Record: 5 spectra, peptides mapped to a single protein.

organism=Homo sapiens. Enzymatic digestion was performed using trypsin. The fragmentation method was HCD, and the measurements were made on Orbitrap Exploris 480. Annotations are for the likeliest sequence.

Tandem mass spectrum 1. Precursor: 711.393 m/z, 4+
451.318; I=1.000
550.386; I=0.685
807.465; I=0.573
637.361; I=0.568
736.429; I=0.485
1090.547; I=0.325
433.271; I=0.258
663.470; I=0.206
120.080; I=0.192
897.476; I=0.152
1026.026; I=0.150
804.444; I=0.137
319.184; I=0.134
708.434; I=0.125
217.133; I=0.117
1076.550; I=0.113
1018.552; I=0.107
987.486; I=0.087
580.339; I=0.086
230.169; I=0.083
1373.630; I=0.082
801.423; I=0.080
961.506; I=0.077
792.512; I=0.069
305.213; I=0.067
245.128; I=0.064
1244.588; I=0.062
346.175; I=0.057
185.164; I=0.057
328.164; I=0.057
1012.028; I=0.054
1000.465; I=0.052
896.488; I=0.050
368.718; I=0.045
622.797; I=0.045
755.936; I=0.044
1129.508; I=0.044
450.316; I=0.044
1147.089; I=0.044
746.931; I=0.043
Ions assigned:
  451.318 y1 +K(+304.21)
  550.386 y2 +V
  663.470 y3 +L
  792.512 y4 +E
  896.488 y13^2+
  1018.552 y15^2+ +PF
  433.271 b1 +(+304.21)-Q
  580.339 b2 +F
  637.361 b3 +G
  736.429 b4 +V
  807.465 b5 +A
  746.931 b11^2+
  804.444 b12^2+ +N(+0.98)
  897.476 b14^2+ +AD
  961.506 b15^2+ +Q
  1026.026 b16^2+ +E
  1090.547 b17^2+ +E
  1147.089 b18^2+ +L
  708.434 a4
  217.133 int. PF-CO
  245.128 int. PF
  328.164 int. PFT-H2O
  346.175 int. PFT
  120.080 Imm-F
  305.213 whole tag
Best candidate: (+304.21)-QFGVAPFTIARN(+0.98)ADQEELVK(+304.21), almost certain, 98%

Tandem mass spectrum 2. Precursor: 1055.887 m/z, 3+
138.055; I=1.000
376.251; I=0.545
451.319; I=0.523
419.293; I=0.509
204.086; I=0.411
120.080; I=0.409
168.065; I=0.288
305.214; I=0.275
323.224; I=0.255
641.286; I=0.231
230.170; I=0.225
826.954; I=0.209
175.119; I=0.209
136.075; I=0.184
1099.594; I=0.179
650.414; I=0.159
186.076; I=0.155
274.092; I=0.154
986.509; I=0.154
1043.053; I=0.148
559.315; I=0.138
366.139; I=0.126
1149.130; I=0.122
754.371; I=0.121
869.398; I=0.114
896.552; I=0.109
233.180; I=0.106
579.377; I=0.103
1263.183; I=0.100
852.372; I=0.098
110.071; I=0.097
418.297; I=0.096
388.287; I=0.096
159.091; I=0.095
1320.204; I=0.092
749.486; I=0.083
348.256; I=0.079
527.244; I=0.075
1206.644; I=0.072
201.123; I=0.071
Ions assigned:
  451.319 y1 +K(+304.21)
  579.377 y2 +Q
  650.414 y3 +A
  749.486 y4 +V
  896.552 y5 +F
  826.954 y12^2+
  986.509 y15^2+ +GFD
  1043.053 y16^2+ +L
  1099.594 y17^2+ +I
  1149.130 y18^2+ +V
  1206.644 y19^2+ +D
  1263.183 y20^2+ +L
  1320.204 y21^2+ +N
  376.251 b1 +(+304.21)-A
  527.244 b2 +C(+47.98)
  641.286 b3 +N
  754.371 b4 +L
  869.398 b5 +D
  852.372 b5-NH3
  348.256 a1
  120.080 Imm-F
  305.214 whole tag
Best candidate: (+304.21)-AC(+47.98)NLDVILGFDGSRDQNVFVAQK(+304.21), highly likely, 90%

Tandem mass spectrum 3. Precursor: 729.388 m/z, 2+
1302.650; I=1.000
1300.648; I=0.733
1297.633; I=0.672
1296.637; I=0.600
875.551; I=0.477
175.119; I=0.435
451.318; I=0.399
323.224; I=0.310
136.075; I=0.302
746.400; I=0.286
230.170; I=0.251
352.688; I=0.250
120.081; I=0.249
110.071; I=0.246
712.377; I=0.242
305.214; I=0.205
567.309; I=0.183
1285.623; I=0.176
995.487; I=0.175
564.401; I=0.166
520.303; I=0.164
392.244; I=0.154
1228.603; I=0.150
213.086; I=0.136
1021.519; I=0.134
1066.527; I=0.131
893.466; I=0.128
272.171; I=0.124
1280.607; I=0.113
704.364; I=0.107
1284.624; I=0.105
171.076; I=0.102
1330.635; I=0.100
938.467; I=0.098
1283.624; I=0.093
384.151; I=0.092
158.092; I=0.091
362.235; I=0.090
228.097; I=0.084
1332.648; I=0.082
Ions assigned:
  175.119 y1 +R
  712.377 y5
  938.467 y7 +PE
  995.487 y8 +G
  1066.527 y9 +A
  392.244 b1 +(+304.21)-S
  520.303 b3 +AG
  746.400 b5 +PE
  893.466 b6 +F
  1021.519 b7 +Q
  158.092 y1-NH3
  120.081 Imm-F
  136.075 Imm-Y
  305.214 whole tag
Best candidate: (+304.21)-SAGPEFQYVR, almost certain, 99%

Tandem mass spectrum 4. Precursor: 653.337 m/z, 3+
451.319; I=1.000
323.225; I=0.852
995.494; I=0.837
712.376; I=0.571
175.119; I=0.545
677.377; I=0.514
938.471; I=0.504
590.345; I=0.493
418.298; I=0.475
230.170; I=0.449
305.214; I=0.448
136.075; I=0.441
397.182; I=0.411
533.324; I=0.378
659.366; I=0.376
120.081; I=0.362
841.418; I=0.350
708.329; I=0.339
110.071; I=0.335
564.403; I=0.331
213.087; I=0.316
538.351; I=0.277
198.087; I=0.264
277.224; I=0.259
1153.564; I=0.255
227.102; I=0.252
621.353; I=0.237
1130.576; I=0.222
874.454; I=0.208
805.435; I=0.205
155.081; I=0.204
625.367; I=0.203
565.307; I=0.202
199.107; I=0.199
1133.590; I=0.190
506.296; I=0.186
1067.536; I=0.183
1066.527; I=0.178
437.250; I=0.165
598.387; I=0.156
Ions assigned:
  175.119 y1 +R
  437.250 y3 +YV
  565.307 y4 +Q
  712.376 y5 +F
  841.418 y6 +E
  938.471 y7 +P
  995.494 y8 +G
  1066.527 y9 +A
  1153.564 y10 +S
  418.298 b1 +(+304.21)-I
  533.324 b2 +D
  590.345 b3 +G
  677.377 b4 +S
  805.435 b5 +Q
  659.366 b4-H2O
  874.454 b6-H2O
  155.081 int. GP
  199.107 int. PE-CO
  227.102 int. PE
  120.081 Imm-F
  136.075 Imm-Y
  305.214 whole tag
  1067.536 y9 isotope
Best candidate: (+304.21)-IDGSQSAGPEFQYVR, almost certain, 99%

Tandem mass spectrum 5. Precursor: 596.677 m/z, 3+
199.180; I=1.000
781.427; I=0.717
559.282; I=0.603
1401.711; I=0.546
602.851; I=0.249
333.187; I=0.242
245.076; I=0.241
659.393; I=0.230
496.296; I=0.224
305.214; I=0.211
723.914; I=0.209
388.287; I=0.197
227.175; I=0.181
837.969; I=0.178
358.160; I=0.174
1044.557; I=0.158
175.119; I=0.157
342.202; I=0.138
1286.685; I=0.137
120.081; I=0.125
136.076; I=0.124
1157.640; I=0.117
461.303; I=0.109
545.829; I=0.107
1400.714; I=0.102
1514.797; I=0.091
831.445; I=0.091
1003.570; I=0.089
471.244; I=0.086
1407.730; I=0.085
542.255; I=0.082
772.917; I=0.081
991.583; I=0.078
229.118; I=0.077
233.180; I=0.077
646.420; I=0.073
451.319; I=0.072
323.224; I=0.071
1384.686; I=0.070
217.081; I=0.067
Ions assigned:
  175.119 y1 +R
  333.187 y3 +GT
  559.282 y5 +PE
  991.583 y6 +K(+304.21)
  496.296 y6^2+
  545.829 y7^2+ +V
  602.851 y8^2+ +N
  659.393 y9^2+ +L
  723.914 y10^2+ +E
  781.427 y11^2+ +D
  837.969 y12^2+ +I
  227.175 b2 +II
  342.202 b3 +D
  471.244 b4 +E
  542.255 y5-NH3
  772.917 y11-NH3^2+
  199.180 a2
  217.081 int. DE-CO
  229.118 int. ID
  245.076 int. DE
  358.160 int. IDE
  646.420 int. NVK(+304.21)
  305.214 whole tag
Best candidate: IIDELNVK(+304.21)PEGTR, almost certain, 99%

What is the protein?
Collagen alpha-3(VI) chain (COL6A3, P12111).